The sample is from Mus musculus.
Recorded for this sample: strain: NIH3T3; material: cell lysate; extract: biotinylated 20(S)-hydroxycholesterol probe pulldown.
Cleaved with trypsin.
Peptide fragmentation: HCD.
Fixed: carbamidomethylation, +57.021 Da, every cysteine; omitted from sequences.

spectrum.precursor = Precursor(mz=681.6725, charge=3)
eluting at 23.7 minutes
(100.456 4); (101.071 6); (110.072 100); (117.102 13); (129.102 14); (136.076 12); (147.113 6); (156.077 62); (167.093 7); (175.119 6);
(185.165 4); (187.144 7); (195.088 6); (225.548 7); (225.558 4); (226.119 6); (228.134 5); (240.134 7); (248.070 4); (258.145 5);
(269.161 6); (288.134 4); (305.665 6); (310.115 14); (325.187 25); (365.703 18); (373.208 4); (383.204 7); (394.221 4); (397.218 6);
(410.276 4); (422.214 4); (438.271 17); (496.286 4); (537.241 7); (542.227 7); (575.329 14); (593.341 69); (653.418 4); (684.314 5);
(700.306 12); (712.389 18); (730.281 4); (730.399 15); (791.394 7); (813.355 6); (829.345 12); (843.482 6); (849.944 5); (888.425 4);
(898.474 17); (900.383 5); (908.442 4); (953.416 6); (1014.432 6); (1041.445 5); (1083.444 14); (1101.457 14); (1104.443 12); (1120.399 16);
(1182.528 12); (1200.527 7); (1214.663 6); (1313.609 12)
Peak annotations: 101.071 imm. Q, 110.072 imm. H, 136.076 imm. Y, 156.077 y1, 167.093 int GH-CO, 195.088 int GH, 228.134 b2, 240.134 y4-NH3²⁺, 269.161 y2, 310.115 int GHD, 325.187 int PLN, 365.703 y6²⁺, 383.204 y3, 394.221 a4, 422.214 b4, 438.271 int PLNL, 496.286 y4, 537.241 b5, 542.227 b11-H2O²⁺, 593.341 y5, 700.306 b6, 730.399 y6, 829.345 b7, 843.482 y7, 900.383 b8, 908.442 y17²⁺, 1014.432 b10, 1083.444 b11-H2O, 1101.457 b11, 1200.527 b12, 1214.663 y12, 1313.609 b13
Rank 1: VQGHDYEAGGSVIHPLNLH
Assignment confidence: very strong, 99%
PTMs: none | Molecular formula: C90H135N27O28 | Calculated monoisotopic mass: 2041.9970 Da | Mass error: -0.6 ppm | Share of listed intensity explained: 68% | Cleavages seen: 15 of 18 | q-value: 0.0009 | Protein match: Prenylcysteine oxidase 1 (Pcyox1, Q9CQF9) | Residues: 80-98 | Species: Mus musculus | Measured neutral mass: 2041.996 Da | Peptide ends: one end was not made by the enzyme